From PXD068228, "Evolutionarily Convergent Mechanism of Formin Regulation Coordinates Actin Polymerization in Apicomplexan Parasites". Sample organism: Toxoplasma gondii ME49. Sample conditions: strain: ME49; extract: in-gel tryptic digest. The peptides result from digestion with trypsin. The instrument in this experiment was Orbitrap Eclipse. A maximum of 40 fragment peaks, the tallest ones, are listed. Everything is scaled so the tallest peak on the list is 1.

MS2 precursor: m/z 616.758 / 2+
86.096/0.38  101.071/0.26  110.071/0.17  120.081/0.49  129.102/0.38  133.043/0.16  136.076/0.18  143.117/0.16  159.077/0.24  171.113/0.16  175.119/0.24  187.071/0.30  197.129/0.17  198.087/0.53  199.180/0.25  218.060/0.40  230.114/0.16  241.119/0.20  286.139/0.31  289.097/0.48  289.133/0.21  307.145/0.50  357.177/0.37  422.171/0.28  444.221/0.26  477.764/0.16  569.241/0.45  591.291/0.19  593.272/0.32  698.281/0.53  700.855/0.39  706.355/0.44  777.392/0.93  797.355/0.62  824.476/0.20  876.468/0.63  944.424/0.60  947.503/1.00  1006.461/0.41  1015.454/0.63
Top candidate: GC[Carbamidomethyl]AFVEFDC[Carbamidomethyl]K (prob. 99%)
Mods: carbamidomethylation on C2 and carbamidomethylation on C9
Calculated mass: 1231.5002 Da
Bonds covered: 7 of 9
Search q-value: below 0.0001
Species: Toxoplasma gondii
Residues the ladder does not order: G1-C2, C9-K10
Fragment assignments: immonium F 120.081 | y1-H2O 129.102 | immonium C(cam) 133.043 | b2 218.060 | b3 289.097 | y2-H2O 289.133 | y2 307.145 | y3 422.171 | y4 569.241 | y5 698.281 | y6 797.355 | y7 944.424 | y8 1015.454